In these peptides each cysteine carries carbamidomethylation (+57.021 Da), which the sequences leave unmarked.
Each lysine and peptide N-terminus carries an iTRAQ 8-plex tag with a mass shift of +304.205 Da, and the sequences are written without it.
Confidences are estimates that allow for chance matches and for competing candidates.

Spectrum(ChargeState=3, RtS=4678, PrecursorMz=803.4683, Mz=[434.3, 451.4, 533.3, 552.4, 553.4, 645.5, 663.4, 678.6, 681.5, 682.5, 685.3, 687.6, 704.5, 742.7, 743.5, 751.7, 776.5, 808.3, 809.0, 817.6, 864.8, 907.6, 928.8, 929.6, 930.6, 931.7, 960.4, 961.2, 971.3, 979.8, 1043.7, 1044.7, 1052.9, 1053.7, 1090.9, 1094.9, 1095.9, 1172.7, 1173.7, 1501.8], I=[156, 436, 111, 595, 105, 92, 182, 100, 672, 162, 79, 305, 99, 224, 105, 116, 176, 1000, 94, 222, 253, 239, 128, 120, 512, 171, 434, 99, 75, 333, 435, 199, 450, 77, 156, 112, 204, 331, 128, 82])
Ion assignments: 808.3 is b12²⁺, 681.5 is y3, 552.4 is y2, 930.6 is b6, 451.4 is y1, 1043.7 is b7, 979.8 is b15²⁺, 1172.7 is b8, 687.6 is b10²⁺, 864.8 is b13²⁺, 907.6 is y5, 742.7 is b11-H2O²⁺, 817.6 is b5, 1044.7 is b7 iso1, 663.4 is y3-H2O, 776.5 is y4-H2O, 931.7 is b6 iso1, 682.5 is y3 iso1, 434.3 is b1, 1173.7 is b8 iso1, 751.7 is b11²⁺, 533.3 is b2, 553.4 is y2 iso1, 678.6 is b10-H2O²⁺, 704.5 is b4, 1501.8 is b11
Peptide call: EVGNLLLENSQLLETK
Conf.: 99%
Not ruled out: none
Elemental formula: C92[13C]14H182N26[15N]2O34
Theoretical neutral mass: 2407.3784 Da
Error: +2.0 ppm
Protein: C-Jun-amino-terminal kinase-interacting protein 3 (Mapk8ip3, E9PSK7)
Location: 414-429
Precursor neutral mass: 2407.383 Da
Stretches of unproven order: G3-N4, N9-S10

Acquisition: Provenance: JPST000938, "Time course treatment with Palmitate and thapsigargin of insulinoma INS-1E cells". The biological source of the sample is Rattus rattus. Sample conditions: material: INS-1E insulinoma cells; strain: INS-1E. The digest was prepared with trypsin. Fragmentation by CID; spectra measured on LTQ Orbitrap Velos. The fragment scans are low resolution (about ±0.5 m/z).